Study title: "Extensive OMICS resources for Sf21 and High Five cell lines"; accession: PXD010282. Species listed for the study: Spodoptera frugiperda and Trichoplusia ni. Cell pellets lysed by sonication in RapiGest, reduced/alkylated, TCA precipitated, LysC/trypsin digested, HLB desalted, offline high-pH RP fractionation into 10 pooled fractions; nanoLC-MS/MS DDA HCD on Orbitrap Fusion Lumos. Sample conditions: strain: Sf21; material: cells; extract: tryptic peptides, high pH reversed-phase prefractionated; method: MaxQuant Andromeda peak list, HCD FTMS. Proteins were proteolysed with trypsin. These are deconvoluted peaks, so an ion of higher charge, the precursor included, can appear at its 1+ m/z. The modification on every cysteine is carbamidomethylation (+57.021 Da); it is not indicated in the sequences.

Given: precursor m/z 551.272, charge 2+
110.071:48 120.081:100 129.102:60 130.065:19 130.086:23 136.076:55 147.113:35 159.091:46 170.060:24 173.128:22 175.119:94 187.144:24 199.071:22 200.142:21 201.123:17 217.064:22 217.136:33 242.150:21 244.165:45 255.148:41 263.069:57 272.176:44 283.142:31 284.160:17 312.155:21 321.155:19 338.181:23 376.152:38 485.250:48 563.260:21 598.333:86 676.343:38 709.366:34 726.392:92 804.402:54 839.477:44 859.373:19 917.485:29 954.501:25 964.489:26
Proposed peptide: M(+15.99)DLQLFYR (secure, 99%)
Molecular formula: C50H76N12O14S | Theoretical neutral mass: 1100.5325 Da | Intensity explained: 51% | Precursor neutral mass: 1100.529 Da | Residues whose order the peaks leave open: none
Fragment assignments: 120.081 (imm. F), 175.119 (y1), 726.392 (y5), 598.333 (y4), 263.069 (b2), 136.076 (imm. Y), 485.250 (y3), 839.477 (y6), 376.152 (b3), 709.366 (y5-NH3), 954.501 (y7), 338.181 (y2), 199.071 (b2-CH4SO), 312.155 (b3-CH4SO), 242.150 (int(LQ)), 321.155 (y2-NH3)